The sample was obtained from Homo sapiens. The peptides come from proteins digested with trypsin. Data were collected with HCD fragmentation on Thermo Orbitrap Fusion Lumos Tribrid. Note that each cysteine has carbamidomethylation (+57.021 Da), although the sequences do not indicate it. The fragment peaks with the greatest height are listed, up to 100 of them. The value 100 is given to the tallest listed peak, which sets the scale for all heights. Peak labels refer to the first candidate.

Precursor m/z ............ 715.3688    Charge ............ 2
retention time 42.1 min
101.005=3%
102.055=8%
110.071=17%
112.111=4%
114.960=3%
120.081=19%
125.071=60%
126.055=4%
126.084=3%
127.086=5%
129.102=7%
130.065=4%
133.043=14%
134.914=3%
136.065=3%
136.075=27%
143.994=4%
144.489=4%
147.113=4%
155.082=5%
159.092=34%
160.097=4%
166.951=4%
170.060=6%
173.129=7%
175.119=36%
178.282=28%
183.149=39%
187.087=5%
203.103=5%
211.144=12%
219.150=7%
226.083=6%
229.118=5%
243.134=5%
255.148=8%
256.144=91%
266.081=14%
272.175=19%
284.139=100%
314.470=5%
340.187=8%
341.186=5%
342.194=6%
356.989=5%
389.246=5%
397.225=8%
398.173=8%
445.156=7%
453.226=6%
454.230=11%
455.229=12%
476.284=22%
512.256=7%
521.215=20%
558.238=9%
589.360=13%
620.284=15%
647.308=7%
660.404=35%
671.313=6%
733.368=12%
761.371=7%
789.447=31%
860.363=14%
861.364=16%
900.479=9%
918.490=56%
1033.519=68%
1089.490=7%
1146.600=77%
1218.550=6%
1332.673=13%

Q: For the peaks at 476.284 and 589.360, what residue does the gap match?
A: The gap amounts to 113.076; the matching residue is leucine or isoleucine (L/I) at residue mass 113.084.

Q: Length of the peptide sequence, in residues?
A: It has 12 residues.

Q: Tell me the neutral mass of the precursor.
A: Multiplying (m/z − 1.00728) by 2 gives a neutral mass of 1428.723 Da.

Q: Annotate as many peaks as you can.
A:
  102.055 imm(E)
  159.092 imm(W)
  175.119 y1
  229.118 LD internal
  256.144 a2
  284.139 b2
  389.246 y3
  397.225 b3
  445.156 DEEA internal
  476.284 y4
  512.256 b4
  589.360 y5
  660.404 y6
  789.447 y7
  900.479 y8-18
  918.490 y8
  1033.519 y9
  1146.600 y10
  1332.673 y11

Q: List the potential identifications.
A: PWLDEEAISTLR
Certainty: 0.99
Lower-ranked matches: none found

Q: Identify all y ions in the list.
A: y1, y3, y4, y5, y6, y7, y8, y9, y10 and y11.

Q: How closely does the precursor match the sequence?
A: Calculated m/z 715.3697 implies an error of -1.3 ppm.

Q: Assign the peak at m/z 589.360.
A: At m/z 589.360: y5, corresponding to the last 5 residues (ISTLR), charge 1+.

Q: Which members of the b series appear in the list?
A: b2, b3 and b4.